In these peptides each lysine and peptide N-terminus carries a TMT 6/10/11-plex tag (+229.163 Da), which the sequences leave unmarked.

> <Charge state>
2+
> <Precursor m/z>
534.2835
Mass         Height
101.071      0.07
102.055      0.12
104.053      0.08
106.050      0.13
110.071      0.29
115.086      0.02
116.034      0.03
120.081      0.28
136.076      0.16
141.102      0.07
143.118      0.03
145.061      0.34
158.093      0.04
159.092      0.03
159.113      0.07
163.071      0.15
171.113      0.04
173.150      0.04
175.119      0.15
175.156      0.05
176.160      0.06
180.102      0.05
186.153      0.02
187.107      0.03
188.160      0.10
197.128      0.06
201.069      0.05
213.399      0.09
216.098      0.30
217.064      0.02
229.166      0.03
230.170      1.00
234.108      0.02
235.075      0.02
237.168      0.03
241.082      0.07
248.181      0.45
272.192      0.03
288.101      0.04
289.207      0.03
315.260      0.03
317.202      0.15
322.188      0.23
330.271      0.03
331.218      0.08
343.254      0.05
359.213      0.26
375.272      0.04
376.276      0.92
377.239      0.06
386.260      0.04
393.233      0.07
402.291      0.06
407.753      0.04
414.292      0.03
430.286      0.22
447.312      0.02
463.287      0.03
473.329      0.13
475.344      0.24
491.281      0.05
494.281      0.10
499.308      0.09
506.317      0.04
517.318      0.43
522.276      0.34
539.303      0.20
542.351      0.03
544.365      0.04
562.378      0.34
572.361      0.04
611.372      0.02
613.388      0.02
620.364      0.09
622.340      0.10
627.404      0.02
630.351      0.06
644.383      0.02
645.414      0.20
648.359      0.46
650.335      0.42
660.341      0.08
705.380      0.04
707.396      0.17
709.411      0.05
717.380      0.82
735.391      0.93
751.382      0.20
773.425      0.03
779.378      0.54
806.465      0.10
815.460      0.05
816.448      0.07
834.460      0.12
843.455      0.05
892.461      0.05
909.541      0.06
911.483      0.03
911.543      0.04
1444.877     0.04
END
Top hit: SISMSVAGS (0.99)
Modifications: only the fixed ones
Formula: C41[13C]4H79N10[15N]O16S
Monoisotopic mass: 1066.5532 Da
Error: -0.7 ppm
Intensity explained: 41%
Source protein: Keratin, type II cytoskeletal 4 (KRT4, P19013)
Residues: 60-68
Protein's organism: Homo sapiens
Observed mass: 1066.552 Da
Stretches of unproven order: none
Annotation: 106.050 [y1+], 163.071 [y2+], 234.108 [y3+], 317.202 [b1+], 430.286 [b2+], 517.318 [b3+], 648.359 [b4+], 735.391 [b5+], 834.460 [b6+], 145.061 [y2-H2O+], 216.098 [y3-H2O+], 499.308 [b3-H2O+], 630.351 [b4-H2O+], 717.380 [b5-H2O+], 816.448 [b6-H2O+], 289.207 [a1+], 402.291 [a2+], 620.364 [a4+], 707.396 [a5+], 806.465 [a6+], 104.053 [imm(M)], 230.170 [whole tag]

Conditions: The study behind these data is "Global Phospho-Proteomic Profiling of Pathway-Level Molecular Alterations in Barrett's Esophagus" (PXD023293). Biological source: Homo sapiens. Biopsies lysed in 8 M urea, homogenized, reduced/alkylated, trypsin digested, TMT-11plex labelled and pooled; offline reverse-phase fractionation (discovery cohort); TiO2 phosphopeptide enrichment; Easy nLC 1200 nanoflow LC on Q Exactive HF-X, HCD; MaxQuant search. Conditions of this sample: material: esophageal biopsy; multiplexed: Barrett's esophagus, paired adjacent normal and non-Barrett's control biopsies. Digestion enzyme: trypsin. These spectra were measured on Q Exactive HF-X. The peak lists were processed by MaxQuant, which moves fragments of known charge to their 1+ m/z.